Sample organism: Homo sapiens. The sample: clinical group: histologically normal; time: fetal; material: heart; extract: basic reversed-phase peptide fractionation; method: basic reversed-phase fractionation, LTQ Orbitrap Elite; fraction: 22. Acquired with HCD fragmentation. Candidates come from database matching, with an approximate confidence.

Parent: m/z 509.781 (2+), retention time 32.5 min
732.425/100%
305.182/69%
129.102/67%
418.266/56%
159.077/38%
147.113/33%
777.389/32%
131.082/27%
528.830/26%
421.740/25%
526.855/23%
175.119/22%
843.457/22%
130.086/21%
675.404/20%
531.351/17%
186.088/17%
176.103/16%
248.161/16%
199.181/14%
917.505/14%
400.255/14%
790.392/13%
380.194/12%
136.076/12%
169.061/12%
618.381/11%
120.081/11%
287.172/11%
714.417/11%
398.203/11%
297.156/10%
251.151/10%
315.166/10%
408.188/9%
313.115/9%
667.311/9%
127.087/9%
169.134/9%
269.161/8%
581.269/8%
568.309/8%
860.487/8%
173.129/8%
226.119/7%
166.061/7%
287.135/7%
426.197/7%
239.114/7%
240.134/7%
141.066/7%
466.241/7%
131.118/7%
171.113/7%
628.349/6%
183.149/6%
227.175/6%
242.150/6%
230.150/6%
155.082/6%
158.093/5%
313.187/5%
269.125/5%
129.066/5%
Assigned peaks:
y1 +K 147.113
y2 +T 248.161
y3 +G 305.182
y4 +L 418.266
y5 +I 531.351
y6 +S 618.381
y7 +G 675.404
y8 +G 732.425
y9 +Q 860.487
y10 +G 917.505
b2 +TG 159.077
b3 +Q 287.135
y1-H2O 129.102
y1-NH3 130.086
y2-H2O 230.150
y3-H2O 287.172
y4-H2O 400.255
y8-H2O 714.417
y9-NH3 843.457
y9-H2O^2 421.740
b2-H2O 141.066
b3-H2O 269.125
a2 131.082
internal-GQ-CO 158.093
internal-LG 171.113
internal-GQ 186.088
internal-IL-CO 199.181
internal-IL 227.175
internal-GGSI 315.166
Putative IDs:
  TGQGGSILGTK: 99%
Modified residues: none
Elemental formula: C42H75N13O16
Calculated monoisotopic mass: 1017.5455 Da
Matched intensity: 64%
From protein: ATP-dependent 6-phosphofructokinase, platelet type (PFKP, Q01813)
Protein's organism: Homo sapiens
Stretches of unproven order: none